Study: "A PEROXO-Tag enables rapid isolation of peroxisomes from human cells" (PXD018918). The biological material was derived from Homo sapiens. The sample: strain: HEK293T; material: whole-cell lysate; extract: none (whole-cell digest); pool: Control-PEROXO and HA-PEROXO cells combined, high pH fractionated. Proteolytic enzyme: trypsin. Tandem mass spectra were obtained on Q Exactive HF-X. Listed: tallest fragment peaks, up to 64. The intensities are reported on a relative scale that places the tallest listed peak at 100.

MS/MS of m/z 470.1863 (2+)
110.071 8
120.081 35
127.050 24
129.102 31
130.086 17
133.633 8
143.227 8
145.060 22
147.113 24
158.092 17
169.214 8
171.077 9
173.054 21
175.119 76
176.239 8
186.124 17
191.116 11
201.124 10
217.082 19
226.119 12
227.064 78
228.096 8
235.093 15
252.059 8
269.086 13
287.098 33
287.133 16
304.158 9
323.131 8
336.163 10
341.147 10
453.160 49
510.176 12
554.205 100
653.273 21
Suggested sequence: DGNVTC[+45.9877]ER
Conf.: 99%
Chemical formula: C34H58N12O15S2; Monoisotopic mass: 938.3586 Da; Share of listed intensity explained: 50%; Cleavages seen: 6 of 7
Annotation: a2 145.060, y1-NH3 158.092, b2 173.054, y1 175.119, internal VT 201.124, b3-H2O 269.086, b3 287.098, y2-NH3 287.133, y2 304.158, y3 453.160, y4 554.205, y5 653.273